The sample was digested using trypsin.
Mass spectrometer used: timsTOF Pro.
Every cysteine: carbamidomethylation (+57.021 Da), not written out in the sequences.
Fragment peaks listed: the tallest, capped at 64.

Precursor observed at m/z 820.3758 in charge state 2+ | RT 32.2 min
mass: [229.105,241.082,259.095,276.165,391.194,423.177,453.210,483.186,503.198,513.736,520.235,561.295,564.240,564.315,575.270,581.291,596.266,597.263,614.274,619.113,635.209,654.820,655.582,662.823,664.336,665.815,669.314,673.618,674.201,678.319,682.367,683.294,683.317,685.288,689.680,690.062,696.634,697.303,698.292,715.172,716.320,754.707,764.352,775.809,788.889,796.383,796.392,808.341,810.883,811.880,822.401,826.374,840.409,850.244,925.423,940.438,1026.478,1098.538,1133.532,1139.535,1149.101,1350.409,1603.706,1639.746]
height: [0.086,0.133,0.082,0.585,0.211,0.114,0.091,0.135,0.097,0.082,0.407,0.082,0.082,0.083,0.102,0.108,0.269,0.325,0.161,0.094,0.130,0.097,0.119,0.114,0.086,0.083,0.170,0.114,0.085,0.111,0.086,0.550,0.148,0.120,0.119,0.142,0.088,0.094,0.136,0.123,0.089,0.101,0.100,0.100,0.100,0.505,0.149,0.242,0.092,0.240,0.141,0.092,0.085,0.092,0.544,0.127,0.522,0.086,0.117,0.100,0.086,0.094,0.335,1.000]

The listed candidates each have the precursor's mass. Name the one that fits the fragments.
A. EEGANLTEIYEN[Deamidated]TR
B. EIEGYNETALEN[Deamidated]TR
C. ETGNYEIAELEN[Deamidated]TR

A
Counting the matched b and y ions gives 11 for A, 3 for B and 3 for C.

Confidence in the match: almost certain, 99%
Annotation: 241.082 b_2-H2O; 259.095 b_2; 276.165 y_2; 391.194 y_3; 483.186 b_5-H2O; 513.736 y_8^2+; 520.235 y_4; 596.266 b_6-H2O; 614.274 b_6; 662.823 y_11^2+; 683.294 y_5; 697.303 b_7-H2O; 698.292 b_7-NH3; 796.383 y_6; 925.423 y_7; 940.438 b_9-NH3; 1026.478 y_8; 1639.746 precursor